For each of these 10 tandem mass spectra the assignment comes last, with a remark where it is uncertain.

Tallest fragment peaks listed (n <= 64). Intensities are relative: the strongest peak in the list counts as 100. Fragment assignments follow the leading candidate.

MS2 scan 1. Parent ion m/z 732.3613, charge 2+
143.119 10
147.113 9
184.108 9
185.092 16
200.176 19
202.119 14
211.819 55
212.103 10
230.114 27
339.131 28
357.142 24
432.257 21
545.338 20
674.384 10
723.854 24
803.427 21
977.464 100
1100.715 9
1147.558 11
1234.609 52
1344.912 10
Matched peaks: 147.113 -> y1 | 432.257 -> y3 | 545.338 -> y4 | 674.384 -> y5 | 803.427 -> y6 | 977.464 -> y7 | 1234.609 -> y10 | 230.114 -> b2 | 212.103 -> b2-H2O | 357.142 -> b4-NH3 | 202.119 -> a2 | 723.854 -> precursor-NH3++
Rank 1: QTSGIC[+71.0371]EELREK, 0.90

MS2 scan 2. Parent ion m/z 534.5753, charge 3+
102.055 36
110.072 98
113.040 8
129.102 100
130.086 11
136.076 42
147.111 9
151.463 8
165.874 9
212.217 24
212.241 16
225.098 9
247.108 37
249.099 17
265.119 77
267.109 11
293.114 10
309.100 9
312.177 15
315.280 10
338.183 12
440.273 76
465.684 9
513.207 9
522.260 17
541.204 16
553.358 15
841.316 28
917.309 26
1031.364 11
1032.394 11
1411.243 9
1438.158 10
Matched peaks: 147.111 -> y1 | 440.273 -> y3 | 553.358 -> y4 | 522.260 -> y8++ | 293.114 -> b2 | 129.102 -> y1-H2O | 130.086 -> y1-NH3 | 541.204 -> b4-H2O | 917.309 -> b7-H2O | 1031.364 -> b8-H2O | 102.055 -> a1 | 265.119 -> a2 | 225.098 -> int. HS | 249.099 -> int. EH-H2O | 267.109 -> int. EH | 110.072 -> imm. H | 136.076 -> imm. Y
Rank 1: EYEHSC[+71.0371]DNLHRK, 0.90

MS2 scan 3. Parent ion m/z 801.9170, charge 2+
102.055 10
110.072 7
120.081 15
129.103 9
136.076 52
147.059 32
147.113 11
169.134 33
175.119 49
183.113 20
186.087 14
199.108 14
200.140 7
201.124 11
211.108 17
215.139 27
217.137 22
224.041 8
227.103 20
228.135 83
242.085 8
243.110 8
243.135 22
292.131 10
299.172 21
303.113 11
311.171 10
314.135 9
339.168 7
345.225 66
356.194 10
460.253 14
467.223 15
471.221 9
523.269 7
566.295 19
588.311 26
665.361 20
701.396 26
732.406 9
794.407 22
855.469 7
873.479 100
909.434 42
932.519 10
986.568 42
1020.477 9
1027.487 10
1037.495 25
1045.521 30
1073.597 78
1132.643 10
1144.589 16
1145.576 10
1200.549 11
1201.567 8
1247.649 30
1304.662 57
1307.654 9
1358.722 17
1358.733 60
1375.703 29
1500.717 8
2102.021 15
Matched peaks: 175.119 -> y1 | 345.225 -> y3 | 460.253 -> y4 | 588.311 -> y5 | 701.396 -> y6 | 873.479 -> y8 | 986.568 -> y9 | 1073.597 -> y10 | 1247.649 -> y11 | 1304.662 -> y12 | 1375.703 -> y13 | 228.135 -> b2 | 299.172 -> b3 | 356.194 -> b4 | 855.469 -> y8-H2O | 211.108 -> b2-NH3 | 339.168 -> b4-NH3 | 200.140 -> a2 | 183.113 -> int. SL-H2O | 186.087 -> int. NA | 201.124 -> int. SL | 215.139 -> int. TL | 243.110 -> int. NAG | 303.113 -> int. AGC[+71.0371]
Rank 1: LNAGC[+71.0371]SLATLQDGLR, 0.90

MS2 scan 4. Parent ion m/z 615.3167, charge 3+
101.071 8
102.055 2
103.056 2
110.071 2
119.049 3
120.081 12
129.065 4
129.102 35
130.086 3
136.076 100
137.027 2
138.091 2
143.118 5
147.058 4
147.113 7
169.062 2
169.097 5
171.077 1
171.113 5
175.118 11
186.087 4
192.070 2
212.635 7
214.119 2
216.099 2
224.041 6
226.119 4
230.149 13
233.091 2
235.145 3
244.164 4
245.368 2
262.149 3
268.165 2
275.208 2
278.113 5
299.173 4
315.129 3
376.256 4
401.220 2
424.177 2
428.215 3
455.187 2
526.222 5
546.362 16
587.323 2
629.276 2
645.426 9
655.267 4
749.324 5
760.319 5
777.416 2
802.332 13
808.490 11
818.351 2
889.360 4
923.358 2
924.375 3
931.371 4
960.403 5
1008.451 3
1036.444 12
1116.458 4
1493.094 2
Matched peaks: 147.113 -> y1 | 275.208 -> y2 | 376.256 -> y3 | 546.362 -> y5 | 645.426 -> y6 | 808.490 -> y7 | 216.099 -> b2 | 749.324 -> b6 | 923.358 -> b7 | 1036.444 -> b8 | 129.102 -> y1-H2O | 130.086 -> y1-NH3 | 1008.451 -> a8 | 143.118 -> int. GI-CO | 171.113 -> int. GI | 230.149 -> int. TK | 120.081 -> imm. F | 136.076 -> imm. Y
Rank 1: TNFRDDC[+71.0371]LYVGITKK, 0.90

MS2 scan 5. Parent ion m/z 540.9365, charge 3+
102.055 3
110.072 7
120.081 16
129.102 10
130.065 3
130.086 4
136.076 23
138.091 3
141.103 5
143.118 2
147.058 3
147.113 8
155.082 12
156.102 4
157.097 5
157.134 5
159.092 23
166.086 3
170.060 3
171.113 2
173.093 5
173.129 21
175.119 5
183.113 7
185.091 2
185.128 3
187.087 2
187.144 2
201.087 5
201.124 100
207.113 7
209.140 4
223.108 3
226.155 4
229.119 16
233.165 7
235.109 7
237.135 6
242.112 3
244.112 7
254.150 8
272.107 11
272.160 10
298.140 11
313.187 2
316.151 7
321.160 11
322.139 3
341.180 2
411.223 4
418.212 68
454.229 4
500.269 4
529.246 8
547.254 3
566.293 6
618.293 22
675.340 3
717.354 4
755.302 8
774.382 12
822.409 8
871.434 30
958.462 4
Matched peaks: 147.113 -> y1 | 321.160 -> y2 | 418.212 -> y3 | 547.254 -> y4 | 618.293 -> y5 | 717.354 -> y6 | 774.382 -> y7 | 871.434 -> y8 | 958.462 -> y9 | 229.119 -> b2 | 316.151 -> b3 | 500.269 -> b5 | 129.102 -> y1-H2O | 130.086 -> y1-NH3 | 529.246 -> y4-H2O | 298.140 -> b3-H2O | 411.223 -> b4-H2O | 201.124 -> a2 | 143.118 -> int. VA-CO | 155.082 -> int. PG | 157.097 -> int. GV | 157.134 -> int. LA-CO | 171.113 -> int. VA | 173.093 -> int. AE-CO | 185.091 -> int. SP | 185.128 -> int. LA | 201.087 -> int. AE | 207.113 -> int. AY-CO | 235.109 -> int. AY | 242.112 -> int. SPG | 244.112 -> int. PC[+71.0371]-CO | 254.150 -> int. PGV | 272.107 -> int. PC[+71.0371] | 272.160 -> int. SLA | 322.139 -> int. AYS | 341.180 -> int. SPGV | 454.229 -> int. PGVAE | 102.055 -> imm. E | 136.076 -> imm. Y
Rank 1: DLSLAYSPGVAEPC[+71.0371]K, 0.90

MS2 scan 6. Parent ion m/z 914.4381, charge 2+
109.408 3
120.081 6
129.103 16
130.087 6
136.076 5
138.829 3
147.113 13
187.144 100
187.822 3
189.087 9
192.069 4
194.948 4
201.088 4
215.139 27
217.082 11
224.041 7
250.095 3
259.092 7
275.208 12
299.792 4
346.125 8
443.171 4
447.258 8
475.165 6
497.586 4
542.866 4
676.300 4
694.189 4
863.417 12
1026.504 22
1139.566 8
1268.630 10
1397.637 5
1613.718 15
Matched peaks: 147.113 -> y1 | 275.208 -> y2 | 447.258 -> y4 | 863.417 -> y7 | 1026.504 -> y8 | 1139.566 -> y9 | 1268.630 -> y10 | 1397.637 -> y11 | 1613.718 -> y13 | 215.139 -> b2 | 129.103 -> y1-H2O | 130.087 -> y1-NH3 | 187.144 -> a2 | 189.087 -> int. SE-CO | 217.082 -> int. SE | 259.092 -> int. EE | 346.125 -> int. SEE | 475.165 -> int. SEEE | 136.076 -> imm. Y
Rank 1: TISEEELYEC[+71.0371]LGDKK, 0.90

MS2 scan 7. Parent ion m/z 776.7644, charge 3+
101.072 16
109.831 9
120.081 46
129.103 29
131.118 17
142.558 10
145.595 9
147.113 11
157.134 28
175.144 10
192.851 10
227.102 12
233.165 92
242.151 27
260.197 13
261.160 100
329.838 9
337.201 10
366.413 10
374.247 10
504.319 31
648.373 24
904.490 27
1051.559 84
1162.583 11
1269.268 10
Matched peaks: no assignments
Rank 1: no reliable match

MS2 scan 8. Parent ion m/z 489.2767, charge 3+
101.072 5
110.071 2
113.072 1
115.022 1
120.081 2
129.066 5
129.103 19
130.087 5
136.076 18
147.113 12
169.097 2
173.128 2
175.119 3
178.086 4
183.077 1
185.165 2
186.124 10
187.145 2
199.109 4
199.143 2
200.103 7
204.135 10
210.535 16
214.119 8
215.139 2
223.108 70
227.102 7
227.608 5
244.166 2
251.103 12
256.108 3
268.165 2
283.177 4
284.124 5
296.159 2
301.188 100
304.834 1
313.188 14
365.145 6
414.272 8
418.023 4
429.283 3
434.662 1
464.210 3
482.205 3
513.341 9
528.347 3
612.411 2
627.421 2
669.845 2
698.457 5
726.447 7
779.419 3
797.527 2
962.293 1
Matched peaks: no assignments
Rank 1: no peptide assigned

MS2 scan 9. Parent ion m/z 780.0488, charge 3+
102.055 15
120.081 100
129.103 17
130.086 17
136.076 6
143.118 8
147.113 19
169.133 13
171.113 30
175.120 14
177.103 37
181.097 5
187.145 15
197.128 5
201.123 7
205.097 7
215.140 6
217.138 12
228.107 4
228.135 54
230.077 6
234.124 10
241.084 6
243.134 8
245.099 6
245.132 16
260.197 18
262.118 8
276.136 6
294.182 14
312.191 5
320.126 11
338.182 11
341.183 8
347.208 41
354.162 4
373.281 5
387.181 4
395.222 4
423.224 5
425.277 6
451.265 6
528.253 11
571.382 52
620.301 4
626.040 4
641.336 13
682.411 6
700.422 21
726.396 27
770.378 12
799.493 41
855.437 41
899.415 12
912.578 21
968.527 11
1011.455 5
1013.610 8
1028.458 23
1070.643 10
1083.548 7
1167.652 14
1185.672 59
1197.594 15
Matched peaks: 175.120 -> y1 | 338.182 -> y2 | 451.265 -> y3 | 726.396 -> y5 | 855.437 -> y6 | 968.527 -> y7 | 1083.548 -> y8 | 1197.594 -> y9 | 528.253 -> b4 | 641.336 -> b5 | 770.378 -> b6 | 899.415 -> b7 | 1028.458 -> b8 | 1011.455 -> b8-NH3 | 102.055 -> imm. E | 120.081 -> imm. F | 136.076 -> imm. Y
Rank 1: NRQELEEELNDLEFQIYR, 0.99

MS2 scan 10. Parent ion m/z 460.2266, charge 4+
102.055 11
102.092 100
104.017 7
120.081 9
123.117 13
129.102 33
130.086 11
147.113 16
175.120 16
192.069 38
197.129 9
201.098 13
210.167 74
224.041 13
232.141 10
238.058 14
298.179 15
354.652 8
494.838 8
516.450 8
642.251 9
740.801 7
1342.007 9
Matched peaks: no assignments
Rank 1: unidentified

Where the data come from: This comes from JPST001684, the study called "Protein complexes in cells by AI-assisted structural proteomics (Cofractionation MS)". Source species: Bacillus subtilis subsp. subtilis str. 168. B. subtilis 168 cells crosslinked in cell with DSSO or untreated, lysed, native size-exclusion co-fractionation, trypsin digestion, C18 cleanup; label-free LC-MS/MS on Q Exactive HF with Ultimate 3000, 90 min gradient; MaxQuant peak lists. Proteins were proteolysed with trypsin.